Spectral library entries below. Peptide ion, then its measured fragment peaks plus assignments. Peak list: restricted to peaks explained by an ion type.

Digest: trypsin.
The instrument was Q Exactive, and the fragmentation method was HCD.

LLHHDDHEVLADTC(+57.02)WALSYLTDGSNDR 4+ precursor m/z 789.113
136.076/85 "imm Y";159.092/100 "imm W";173.129/13 "int LS-CO";175.120/25 "y1";201.123/21 "int LS";
499.224/15 "b8 2+";548.243/66 "y5";548.761/15 "b9 2+";605.305/15 "b10 2+";663.271/46 "y6";
698.340/27 "b12 2+";739.855/15 "b13-H2O 2+";740.351/16 "y13-H2O 2+";748.865/16 "b13 2+";749.359/18 "y13 2+";
764.318/100 "y7";819.872/24 "b14-H2O 2+";828.877/51 "b14 2+";877.404/61 "y8";921.917/24 "b15 2+";
957.439/39 "b16 2+";1013.972/12 "b17 2+";1040.470/31 "y9";1048.487/21 "b18-H2O 2+";1048.991/29 "b18-H2O 2+ isotope";
1127.497/53 "y10";1240.582/17 "y11"
Chance of being right: 99%

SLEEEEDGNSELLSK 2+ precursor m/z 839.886
102.055/17 "imm E";129.103/13 "y1-H2O";147.113/17 "y1";173.129/100 "a2";201.124/83 "b2";
231.098/5 "int EE-CO";234.145/54 "y2";241.082/21 "int EE-H2O";243.135/5 "int LE";259.093/31 "int EE";
330.168/30 "b3";347.231/28 "y3";370.126/14 "int EEE-H2O";388.137/13 "int EEE";441.196/5 "b4-H2O";
459.210/14 "b4";460.312/19 "y4";589.356/10 "y5";676.392/9 "y6";790.432/5 "y7";
847.454/43 "y8";962.483/48 "y9";1091.526/42 "y10";1220.568/37 "y11";1331.599/12 "y12-H2O";
1349.607/34 "y12";1460.634/5 "y13-H2O";1478.659/21 "y13"
Chance of being right: 99%

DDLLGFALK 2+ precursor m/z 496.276
120.081/100 "imm F";129.103/36 "y1-H2O";130.087/26 "y1-NH3";147.113/52 "y1";171.113/7 "int LG";
203.067/23 "a2";231.062/49 "b2";260.197/29 "y2";276.134/23 "int GFA";331.232/8 "y3";
344.146/22 "b3";389.220/12 "int LGFA";478.302/8 "y4";535.323/86 "y5";648.408/70 "y6";
761.488/12 "y7"
Chance of being right: 99%